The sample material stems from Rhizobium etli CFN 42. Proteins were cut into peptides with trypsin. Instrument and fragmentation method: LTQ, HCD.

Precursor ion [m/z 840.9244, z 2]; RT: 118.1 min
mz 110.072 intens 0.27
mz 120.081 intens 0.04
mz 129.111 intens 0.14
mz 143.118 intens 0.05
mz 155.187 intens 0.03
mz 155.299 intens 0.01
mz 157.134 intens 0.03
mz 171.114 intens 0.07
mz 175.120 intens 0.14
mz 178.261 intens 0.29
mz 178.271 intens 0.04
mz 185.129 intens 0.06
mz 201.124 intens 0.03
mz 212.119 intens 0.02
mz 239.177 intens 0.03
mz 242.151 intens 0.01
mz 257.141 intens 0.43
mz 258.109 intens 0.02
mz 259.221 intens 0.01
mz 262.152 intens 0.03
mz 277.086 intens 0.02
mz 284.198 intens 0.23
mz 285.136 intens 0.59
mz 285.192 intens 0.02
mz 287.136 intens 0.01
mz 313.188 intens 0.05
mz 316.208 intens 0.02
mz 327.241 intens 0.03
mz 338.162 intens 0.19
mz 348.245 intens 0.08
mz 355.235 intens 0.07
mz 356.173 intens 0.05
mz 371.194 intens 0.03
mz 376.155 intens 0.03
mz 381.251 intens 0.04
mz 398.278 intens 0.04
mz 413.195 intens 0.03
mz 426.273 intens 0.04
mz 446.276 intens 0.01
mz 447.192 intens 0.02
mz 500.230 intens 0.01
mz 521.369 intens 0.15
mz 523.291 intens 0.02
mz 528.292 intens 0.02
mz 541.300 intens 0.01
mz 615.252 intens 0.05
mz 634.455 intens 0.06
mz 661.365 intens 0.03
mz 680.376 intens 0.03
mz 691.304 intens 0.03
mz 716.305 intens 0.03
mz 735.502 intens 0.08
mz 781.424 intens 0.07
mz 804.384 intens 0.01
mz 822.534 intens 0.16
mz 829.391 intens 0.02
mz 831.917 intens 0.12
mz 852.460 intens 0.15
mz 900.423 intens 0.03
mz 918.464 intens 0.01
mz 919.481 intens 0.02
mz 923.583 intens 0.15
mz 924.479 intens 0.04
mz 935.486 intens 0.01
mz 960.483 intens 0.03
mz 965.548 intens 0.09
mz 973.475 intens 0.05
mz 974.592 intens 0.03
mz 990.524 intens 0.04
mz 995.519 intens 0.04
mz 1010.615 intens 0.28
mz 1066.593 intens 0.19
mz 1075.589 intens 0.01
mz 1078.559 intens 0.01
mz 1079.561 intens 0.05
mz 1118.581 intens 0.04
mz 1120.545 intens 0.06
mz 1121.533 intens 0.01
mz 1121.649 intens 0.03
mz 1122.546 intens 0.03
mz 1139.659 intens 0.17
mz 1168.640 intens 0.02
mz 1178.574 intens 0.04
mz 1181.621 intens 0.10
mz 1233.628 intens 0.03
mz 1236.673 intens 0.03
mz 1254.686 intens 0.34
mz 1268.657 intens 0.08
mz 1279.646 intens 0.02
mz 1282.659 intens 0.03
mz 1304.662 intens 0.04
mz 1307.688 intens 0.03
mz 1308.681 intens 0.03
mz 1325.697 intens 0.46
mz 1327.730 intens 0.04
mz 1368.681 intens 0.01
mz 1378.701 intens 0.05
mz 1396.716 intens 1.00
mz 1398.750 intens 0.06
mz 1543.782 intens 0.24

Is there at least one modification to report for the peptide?
No modifications to list.

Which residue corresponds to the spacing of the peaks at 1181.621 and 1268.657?
The observed gap, 87.036, agrees with the residue mass of serine (S), 87.032.

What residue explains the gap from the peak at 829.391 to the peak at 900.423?
They sit 71.032 apart, and that matches alanine (A) (residue mass 71.037).

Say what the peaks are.
175.120 y1; 262.152 y2; 446.276 y4; 680.376 y6; 781.424 y7; 852.460 y8; 965.548 y9; 1066.593 y10; 1181.621 y11; 1268.657 y12; 1396.716 y14; 1543.782 y15; 285.136 b2; 356.173 b3; 413.195 b4; 500.230 b5; 615.252 b6; 716.305 b7; 829.391 b8; 900.423 b9; 1378.701 y14-H2O; 338.162 b3-H2O; 257.141 a2; 831.917 parent-H2O 2+; 157.134 internal-LA-CO; 185.129 internal-LA; 201.124 internal-LS; 110.072 immonium H; 120.081 immonium F

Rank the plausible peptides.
{"HFAGSDTLATSFALSR": 0.99}

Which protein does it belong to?
Protein FixA (RHE_PD00224, Q8KIN8), residues 88 to 103.

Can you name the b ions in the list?
b2, b3, b4, b5, b6, b7, b8 and b9.

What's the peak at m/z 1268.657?
m/z 1268.657 represents y12, namely the last 12 residues (SDTLATSFALSR), charge 1+.

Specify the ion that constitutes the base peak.
m/z 1396.716 = y14; the last 14 residues (AGSDTLATSFALSR), charge 1+.